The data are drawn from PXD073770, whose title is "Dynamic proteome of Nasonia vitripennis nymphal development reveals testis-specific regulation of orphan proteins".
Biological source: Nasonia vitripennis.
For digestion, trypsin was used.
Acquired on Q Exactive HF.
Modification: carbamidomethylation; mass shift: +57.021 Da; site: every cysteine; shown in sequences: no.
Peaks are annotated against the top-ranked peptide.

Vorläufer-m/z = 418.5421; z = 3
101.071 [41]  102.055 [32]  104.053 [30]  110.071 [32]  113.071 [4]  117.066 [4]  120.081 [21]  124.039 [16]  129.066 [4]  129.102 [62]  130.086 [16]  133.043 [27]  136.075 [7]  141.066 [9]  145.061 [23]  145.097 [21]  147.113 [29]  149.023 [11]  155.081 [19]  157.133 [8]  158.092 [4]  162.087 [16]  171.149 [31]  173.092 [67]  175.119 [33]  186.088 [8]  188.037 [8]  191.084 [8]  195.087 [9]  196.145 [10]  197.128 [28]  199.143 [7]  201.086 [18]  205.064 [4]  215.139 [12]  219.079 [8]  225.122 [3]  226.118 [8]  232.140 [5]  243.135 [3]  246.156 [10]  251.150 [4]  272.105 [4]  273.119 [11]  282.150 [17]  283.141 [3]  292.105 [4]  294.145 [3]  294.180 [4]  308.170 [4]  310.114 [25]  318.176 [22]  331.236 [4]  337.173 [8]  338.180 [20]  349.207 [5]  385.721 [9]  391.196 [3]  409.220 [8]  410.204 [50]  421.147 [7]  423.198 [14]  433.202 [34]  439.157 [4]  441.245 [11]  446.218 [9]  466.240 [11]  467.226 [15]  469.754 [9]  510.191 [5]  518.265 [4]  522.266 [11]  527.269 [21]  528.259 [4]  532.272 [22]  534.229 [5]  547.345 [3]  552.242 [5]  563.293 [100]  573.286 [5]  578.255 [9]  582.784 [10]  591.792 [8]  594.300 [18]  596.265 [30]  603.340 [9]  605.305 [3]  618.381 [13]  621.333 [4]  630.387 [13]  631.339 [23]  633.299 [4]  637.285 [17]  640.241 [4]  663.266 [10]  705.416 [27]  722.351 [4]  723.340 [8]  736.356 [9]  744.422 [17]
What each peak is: 147.113 y1+, 318.176 y3+, 433.202 y4+, 532.272 y5+, 631.339 y6+, 744.422 y7+, 441.245 y8++, 469.754 y9++, 527.269 y10++, 591.792 y11++, 201.086 b2+, 510.191 b5+, 722.351 b7+, 129.102 y1-H2O+, 130.086 y1-NH3+, 518.265 y10-H2O++, 582.784 y11-H2O++, 173.092 a2+, 308.170 internal GHL, 310.114 internal DGH, 423.198 internal DGHL, 439.157 internal EDGH, 102.055 E immonium, 110.071 H immonium
Matches: {"AEDGHLVVN[Deamidated]GNK": "99%"}
Modifications: deamidation on N9
Precursor error: -0.2 ppm
Share of listed intensity explained: 34%
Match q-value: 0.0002
Protein: Glyceraldehyde-3-phosphate dehydrogenase (100118170, A0A7M7QU19)
Taxon: Nasonia vitripennis
Precursor neutral mass: 1252.604 Da